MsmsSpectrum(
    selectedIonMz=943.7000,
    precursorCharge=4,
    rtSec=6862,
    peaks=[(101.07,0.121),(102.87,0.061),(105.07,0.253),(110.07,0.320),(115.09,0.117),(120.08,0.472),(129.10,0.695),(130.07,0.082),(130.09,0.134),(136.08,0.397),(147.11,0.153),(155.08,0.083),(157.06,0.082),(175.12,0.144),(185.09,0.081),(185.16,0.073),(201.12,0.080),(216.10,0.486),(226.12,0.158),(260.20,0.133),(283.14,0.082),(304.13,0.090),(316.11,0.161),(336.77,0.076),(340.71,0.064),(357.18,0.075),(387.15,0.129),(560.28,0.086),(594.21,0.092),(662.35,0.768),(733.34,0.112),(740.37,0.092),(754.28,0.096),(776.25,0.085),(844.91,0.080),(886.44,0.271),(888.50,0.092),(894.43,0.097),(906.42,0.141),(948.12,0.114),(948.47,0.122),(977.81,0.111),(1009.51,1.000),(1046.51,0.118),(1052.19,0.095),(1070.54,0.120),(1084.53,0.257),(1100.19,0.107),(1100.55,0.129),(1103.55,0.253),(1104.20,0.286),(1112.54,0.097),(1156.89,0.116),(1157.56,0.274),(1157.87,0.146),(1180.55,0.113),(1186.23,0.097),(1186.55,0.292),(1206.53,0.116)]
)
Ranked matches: {"SQSC[Carbamidomethyl]GPQPSWGASC[Carbamidomethyl]PELRPHVEPRPLPSFC[Carbamidomethyl]PPR selected as M+1": "90%"}
PTMs: carbamidomethylation on C4, carbamidomethylation on C14 and carbamidomethylation on C30
Monoisotopic mass: 3769.7664 Da
Backbone bonds with an ion: 10 of 32
Species: Homo sapiens
Peaks accounted for: [(101.07, "imm(Q)"), (110.07, "imm(H)"), (120.08, "imm(F)"), (175.12, "y1"), (216.10, "b2"), (662.35, "y11++"), (948.12, "y24+++"), (1009.51, "y26+++"), (1052.19, "y27+++"), (1070.54, "y9"), (1084.53, "y28+++"), (1103.55, "y29+++"), (1156.89, "y30+++")]

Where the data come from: Origin (species): Homo sapiens. Sample conditions: material: peripheral blood mononuclear cells; treatment: inflammatory stimulation; extract: cytoplasmic protein fraction; method: Q Exactive, shotgun LC-MS/MS. Enzyme used for proteolysis: trypsin. The experiment used HCD for fragmentation.